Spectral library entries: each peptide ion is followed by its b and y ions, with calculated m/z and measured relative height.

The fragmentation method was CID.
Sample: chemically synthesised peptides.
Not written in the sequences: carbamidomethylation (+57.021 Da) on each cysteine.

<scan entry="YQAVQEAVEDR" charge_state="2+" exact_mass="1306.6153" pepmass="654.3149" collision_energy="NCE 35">
<MZ>1016.50 846.40 292.13 945.46 363.17 419.19 718.34 589.29 462.23 518.26 719.34 889.44 590.29 1018.48 290.15 790.37 572.78 1133.51 508.75 423.70 473.24 1144.56 295.15</MZ>
<rel_int>1.000 0.624 0.385 0.291 0.289 0.237 0.237 0.192 0.185 0.159 0.130 0.120 0.111 0.069 0.064 0.060 0.040 0.031 0.005 0.004 0.002 0.002 0.001</rel_int>
<label>"y9" "y7" "b2" "y8" "b3" "y3" "y6" "y5" "b4" "y4" "b6" "b8" "b5" "b9" "y2" "b7" "y10++" "b10" "y9++" "y7++" "y8++" "y10" "y5++"</label>
</scan>

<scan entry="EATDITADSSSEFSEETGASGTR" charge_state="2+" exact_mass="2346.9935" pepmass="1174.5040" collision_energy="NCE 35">
<MZ>994.44 1141.51 1646.68 1818.76 1531.65 1357.59 1717.71 1444.62 778.37 649.33 1270.55 907.41 548.28 1354.56 1800.73 1928.79 1699.68 420.22 817.36 1207.50 1570.64 1441.60 904.39 530.25 702.33 991.42 631.29 1074.46 1931.85 491.26 1857.75 1078.45 966.43 571.26 417.16 909.88 333.19 722.81 859.36 1109.98 679.30</MZ>
<rel_int>1.000 0.970 0.853 0.826 0.822 0.663 0.613 0.583 0.492 0.450 0.432 0.400 0.315 0.312 0.298 0.279 0.279 0.212 0.165 0.149 0.143 0.140 0.132 0.130 0.088 0.087 0.085 0.077 0.075 0.072 0.071 0.061 0.048 0.041 0.037 0.027 0.012 0.005 0.005 0.004 0.002</rel_int>
<label>"y10" "y11" "y16" "y18" "y15" "y13" "y17" "y14" "y8" "y7" "y12" "y9" "y6" "b13" "b17" "b19" "b16" "y4" "b8" "b12" "b15" "b14" "b9" "b5" "b7" "b10" "b6" "y21++" "y19" "y5" "b18" "b11" "y19++" "y11++" "b4" "y18++" "y3" "y14++" "y17++" "y22++" "y13++"</label>
</scan>

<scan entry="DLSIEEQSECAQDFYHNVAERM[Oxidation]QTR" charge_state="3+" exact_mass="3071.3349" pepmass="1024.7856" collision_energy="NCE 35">
<MZ>784.38 841.89 629.31 907.44 902.41 354.18 1505.61 687.32 558.28 815.38 454.22 316.15 1262.52 503.76 707.36 1567.74 429.23 551.26 1952.80 1191.48 1083.46 836.40 1449.62 1420.68 1031.45 404.23 1033.92 1183.50 1399.10 1682.77 1120.55 1479.16 1815.74</MZ>
<rel_int>1.000 0.422 0.262 0.155 0.139 0.120 0.109 0.104 0.087 0.081 0.079 0.064 0.062 0.049 0.047 0.045 0.032 0.029 0.029 0.026 0.023 0.018 0.014 0.014 0.013 0.011 0.009 0.008 0.007 0.006 0.006 0.004 0.002</rel_int>
<label>"y12++" "y13++" "y10++" "y7" "b8" "y5++" "b13" "b6" "b5" "b7" "y7++" "b3" "b11" "y8++" "y5" "y12" "b4" "y4" "b16" "b10" "b18++" "y6" "b24++" "y11" "b9" "y3" "b17++" "b20++" "b23++" "y13" "y9" "y24++" "b15"</label>
</scan>

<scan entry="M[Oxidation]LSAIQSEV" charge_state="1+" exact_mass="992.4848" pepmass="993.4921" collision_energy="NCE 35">
<MZ>876.41 532.28 660.34 747.37 575.30 462.22 733.37 419.20 646.34 348.16 334.16 846.46</MZ>
<rel_int>1.000 0.430 0.405 0.292 0.166 0.139 0.125 0.093 0.045 0.029 0.012 0.007</rel_int>
<label>"b8" "b5" "b6" "b7" "y5" "y4" "y7" "b4" "y6" "b3" "y3" "y8"</label>
</scan>

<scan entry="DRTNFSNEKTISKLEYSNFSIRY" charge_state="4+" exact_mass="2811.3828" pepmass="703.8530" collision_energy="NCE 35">
<MZ>860.95 538.30 964.41 886.44 685.37 634.29 799.41 1049.51 761.39 835.37 810.43 588.64 753.88 925.00 882.45 597.28 721.33 1178.55 589.78 817.93 653.82 451.27 646.32 672.00 1092.51 540.62 338.18 710.37 545.62 487.23 788.05 759.04 1291.63 642.99 525.26 1007.50 989.52 1064.52 1046.54 877.78 482.71 546.76 899.79 574.30 727.04 814.08 343.19 1181.57 361.17 465.23 373.18 272.14 776.06 1163.59 244.12 1193.55 226.14 1506.76 317.65 400.21 1306.64 436.22 398.52 418.19 1419.73 1220.61 1393.67 697.34 1720.89 1521.77 1619.84</MZ>
<rel_int>1.000 0.708 0.676 0.622 0.604 0.543 0.435 0.409 0.386 0.301 0.289 0.267 0.250 0.235 0.184 0.184 0.181 0.167 0.162 0.156 0.150 0.130 0.128 0.122 0.119 0.116 0.112 0.111 0.101 0.100 0.082 0.081 0.076 0.072 0.072 0.068 0.063 0.061 0.052 0.052 0.047 0.047 0.043 0.042 0.040 0.037 0.032 0.030 0.027 0.026 0.025 0.024 0.016 0.016 0.016 0.014 0.014 0.014 0.013 0.012 0.009 0.009 0.008 0.008 0.006 0.004 0.003 0.001 0.001 0.001 0.001</rel_int>
<label>"y14++" "y4" "b8" "y7" "y5" "b5" "y6" "y8" "b13++" "b7" "y13++" "b15+++" "y12++" "y15++" "b15++" "b10++" "b6" "y9" "y9++" "b14++" "b11++" "y3" "y10++" "b17+++" "b9" "y13+++" "y2" "y11++" "b14+++" "b4" "b20+++" "b19+++" "y10" "b16+++" "y8++" "b17++" "y16++" "b18++" "y17++" "b22+++" "b8++" "b9++" "y22+++" "y14+++" "y18+++" "y20+++" "y5++" "b20++" "b6++" "b12+++" "b3" "b2" "y19+++" "y19++" "b4++" "b10" "y3++" "y12" "b5++" "y6++" "b11" "b11+++" "b10+++" "b7++" "y11" "y20++" "b12" "b12++" "y14" "b13" "y13"</label>
</scan>